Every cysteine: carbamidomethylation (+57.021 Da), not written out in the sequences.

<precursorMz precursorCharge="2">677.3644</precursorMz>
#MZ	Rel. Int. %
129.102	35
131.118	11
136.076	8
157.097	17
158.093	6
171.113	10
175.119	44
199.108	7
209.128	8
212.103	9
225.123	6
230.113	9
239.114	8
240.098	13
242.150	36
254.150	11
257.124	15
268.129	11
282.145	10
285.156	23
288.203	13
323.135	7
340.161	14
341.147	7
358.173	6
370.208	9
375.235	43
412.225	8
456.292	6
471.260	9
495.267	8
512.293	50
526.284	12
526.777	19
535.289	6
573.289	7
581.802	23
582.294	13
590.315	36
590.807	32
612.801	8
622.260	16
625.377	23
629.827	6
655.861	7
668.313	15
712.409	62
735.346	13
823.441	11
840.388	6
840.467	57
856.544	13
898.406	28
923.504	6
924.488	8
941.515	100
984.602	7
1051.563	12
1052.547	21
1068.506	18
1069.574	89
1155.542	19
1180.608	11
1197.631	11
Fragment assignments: 175.119: y1 +R | 288.203: y2 +L | 375.235: y3 +S | 512.293: y4 +H | 625.377: y5 +L | 712.409: y6 +S | 840.467: y7 +Q | 941.515: y8 +T | 471.260: y8^2+ | 1069.574: y9 +Q | 535.289: y9^2+ | 1197.631: y10 +Q | 157.097: b1 +[Carbamyl]-L | 285.156: b2 +Q | 590.315: b10^2+ | 158.093: y1-NH3 | 495.267: y4-NH3 | 823.441: y7-NH3 | 412.225: y7-NH3^2+ | 923.504: y8-H2O | 924.488: y8-NH3 | 1051.563: y9-H2O | 1052.547: y9-NH3 | 526.284: y9-H2O^2+ | 526.777: y9-NH3^2+ | 1180.608: y10-NH3 | 590.807: y10-NH3^2+ | 268.129: b2-NH3 | 581.802: b10-NH3^2+ | 129.102: a1 | 212.103: int(QT-H2O) | 230.113: int(QT) | 257.124: int(QQ) | 340.161: int(QQT-H2O) | 358.173: int(QQT)
Putative peptide: [Carbamyl]-LQQTQSLHSLR
Chance of being right: 0.99
Lower-ranked matches: -
Modified residues: carbamylation on the N-terminus; Molecular formula: C56H96N20O19; Calculated mass: 1352.7161 Da; Precursor mass error: -1.3 ppm; Bond coverage: 10 of 10; Protein match: DNA fragmentation factor subunit alpha (DFFA, O00273); Residues: 297-307; Organism: Homo sapiens; Measured neutral mass: 1352.714 Da; Order not shown by the fragments: none

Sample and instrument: The sample analysed here came from Homo sapiens. Digestion was done with trypsin. Ions fragmented via HCD.